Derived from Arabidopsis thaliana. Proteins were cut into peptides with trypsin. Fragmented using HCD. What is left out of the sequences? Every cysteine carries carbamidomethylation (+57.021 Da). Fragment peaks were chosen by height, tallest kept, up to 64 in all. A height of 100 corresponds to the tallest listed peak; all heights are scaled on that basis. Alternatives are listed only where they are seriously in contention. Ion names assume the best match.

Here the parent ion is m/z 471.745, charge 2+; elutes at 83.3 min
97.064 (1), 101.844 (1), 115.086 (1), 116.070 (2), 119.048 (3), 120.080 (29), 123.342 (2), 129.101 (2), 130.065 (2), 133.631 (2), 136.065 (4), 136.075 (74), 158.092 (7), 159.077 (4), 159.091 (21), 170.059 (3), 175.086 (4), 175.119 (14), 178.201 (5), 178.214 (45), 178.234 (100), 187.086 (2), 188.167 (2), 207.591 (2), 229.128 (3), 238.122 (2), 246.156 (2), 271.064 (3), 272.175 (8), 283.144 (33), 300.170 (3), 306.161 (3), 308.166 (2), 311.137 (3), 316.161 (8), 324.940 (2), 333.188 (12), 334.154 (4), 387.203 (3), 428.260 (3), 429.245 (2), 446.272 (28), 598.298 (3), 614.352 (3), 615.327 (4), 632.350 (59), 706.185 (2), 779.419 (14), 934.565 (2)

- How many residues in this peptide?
  The peptide is 7 residues long.

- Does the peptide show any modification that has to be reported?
  No modification to report.

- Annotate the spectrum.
  175.119: y1 +R
246.156: y2 +A
333.188: y3 +S
446.272: y4 +L
632.350: y5 +W
779.419: y6 +F
311.137: b2 +YF
158.092: y1-NH3
229.128: y2-NH3
316.161: y3-NH3
428.260: y4-H2O
429.245: y4-NH3
615.327: y5-NH3
308.166: y5-NH3^2
283.144: a2
159.077: SA internal
272.175: WL-CO internal
300.170: WL internal
306.161: FW-CO internal
334.154: FW internal
387.203: WLS internal
120.080: immonium F
136.075: immonium Y
159.091: immonium W

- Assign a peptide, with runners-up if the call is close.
  YFWLSAR (confidence 99%)

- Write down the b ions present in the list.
  b2.

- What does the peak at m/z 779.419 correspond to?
  It is y6 at m/z 779.419: the last 6 residues (FWLSAR), charge 1+.